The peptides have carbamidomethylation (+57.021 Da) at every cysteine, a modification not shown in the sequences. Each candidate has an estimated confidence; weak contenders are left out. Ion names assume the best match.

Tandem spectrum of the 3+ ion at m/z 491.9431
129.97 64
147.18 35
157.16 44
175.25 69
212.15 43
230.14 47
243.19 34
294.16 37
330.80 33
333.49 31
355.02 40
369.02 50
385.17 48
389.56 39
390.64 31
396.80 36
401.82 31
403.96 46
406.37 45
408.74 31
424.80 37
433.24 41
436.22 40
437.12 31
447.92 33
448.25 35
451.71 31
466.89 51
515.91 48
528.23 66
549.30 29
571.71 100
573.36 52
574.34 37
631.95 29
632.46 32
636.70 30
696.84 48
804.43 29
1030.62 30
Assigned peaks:
147.18,y1
175.25,a2
401.82,y7(2+)
424.80,y11(3+)
451.71,b8(2+)
515.91,y9(2+)
549.30,b10(2+)
573.36,y5
636.70,y11(2+)
1030.62,y9
Match: TTLQVETKPVETK - 95%
Chemical formula: C64H112N16O23 | Monoisotopic mass: 1472.8086 Da | Matched intensity: 24% | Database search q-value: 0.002 | Source protein: Uncharacterized protein (Tery_2613, Q111L6)

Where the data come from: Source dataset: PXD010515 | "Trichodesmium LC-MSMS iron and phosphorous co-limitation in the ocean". The sample was sourced from Trichodesmium erythraeum IMS101. The sample: strain: IMS101. Digest: trypsin. The data come from Orbitrap Fusion. Fragments were measured at unit resolution, so match them within 0.5 m/z.